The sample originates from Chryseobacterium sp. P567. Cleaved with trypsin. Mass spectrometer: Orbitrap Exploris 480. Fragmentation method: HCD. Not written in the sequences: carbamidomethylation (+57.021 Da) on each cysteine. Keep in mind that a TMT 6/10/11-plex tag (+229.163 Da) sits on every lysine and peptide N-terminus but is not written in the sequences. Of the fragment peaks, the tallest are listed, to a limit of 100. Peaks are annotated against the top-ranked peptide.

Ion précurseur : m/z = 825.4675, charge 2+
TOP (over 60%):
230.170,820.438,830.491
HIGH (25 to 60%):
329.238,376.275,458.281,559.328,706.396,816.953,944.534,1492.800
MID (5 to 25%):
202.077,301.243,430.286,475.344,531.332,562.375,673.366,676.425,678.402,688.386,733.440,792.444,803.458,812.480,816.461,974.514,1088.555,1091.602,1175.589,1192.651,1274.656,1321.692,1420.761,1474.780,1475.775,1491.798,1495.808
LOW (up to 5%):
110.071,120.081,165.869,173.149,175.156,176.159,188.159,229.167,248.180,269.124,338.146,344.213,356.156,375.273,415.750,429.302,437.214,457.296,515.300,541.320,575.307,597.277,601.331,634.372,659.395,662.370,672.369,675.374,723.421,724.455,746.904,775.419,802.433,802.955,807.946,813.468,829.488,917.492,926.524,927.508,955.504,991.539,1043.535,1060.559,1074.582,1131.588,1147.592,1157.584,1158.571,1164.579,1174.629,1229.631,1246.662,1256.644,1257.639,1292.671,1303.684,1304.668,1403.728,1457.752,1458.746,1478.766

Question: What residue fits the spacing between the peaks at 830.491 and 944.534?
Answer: The gap comes to 114.043. The residue that fits is asparagine (N), residue mass 114.043.

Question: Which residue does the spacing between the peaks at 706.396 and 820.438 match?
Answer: That is a gap of 114.042, so it matches asparagine (N) (residue mass 114.043).

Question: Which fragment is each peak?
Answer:
376.28  y(1) +K
475.34  y(2) +V
562.38  y(3) +S
676.43  y(4) +N
733.44  y(5) +G
830.49  y(6) +P
415.75  y(6)²⁺
944.53  y(7) +N
1091.60  y(8) +F
1192.65  y(9) +T
1321.69  y(10) +E
329.24  b(1) +V
458.28  b(2) +E
559.33  b(3) +T
706.40  b(4) +F
820.44  b(5) +N
917.49  b(6) +P
974.51  b(7) +G
1088.56  b(8) +N
1175.59  b(9) +S
1274.66  b(10) +V
659.40  y(4)-NH3
812.48  y(6)-H2O
813.47  y(6)-NH3
926.52  y(7)-H2O
927.51  y(7)-NH3
1074.58  y(8)-NH3
1303.68  y(10)-H2O
1304.67  y(10)-NH3
541.32  b(3)-H2O
688.39  b(4)-H2O
802.43  b(5)-H2O
1157.58  b(9)-H2O
1158.57  b(9)-NH3
1256.64  b(10)-H2O
1257.64  b(10)-NH3
301.24  a(1)
430.29  a(2)
531.33  a(3)
678.40  a(4)
792.44  a(5)
1060.56  a(8)
1147.59  a(9)
1246.66  a(10)
816.46  precursor-H2O²⁺
816.95  precursor-NH3²⁺
269.12  internal-NPG
356.16  internal-PGNS
120.08  immonium F
230.17  cleaved tag

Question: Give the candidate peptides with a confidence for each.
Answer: VETFNPGNSVK [near certain, 99%]

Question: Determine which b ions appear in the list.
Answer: b1, b2, b3, b4, b5, b6, b7, b8, b9 and b10.

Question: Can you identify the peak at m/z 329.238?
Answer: That peak, m/z 329.238, is b(1): the first residue (V), charge 1+.

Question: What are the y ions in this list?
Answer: y1, y2, y3, y4, y5, y6, y7, y8, y9 and y10.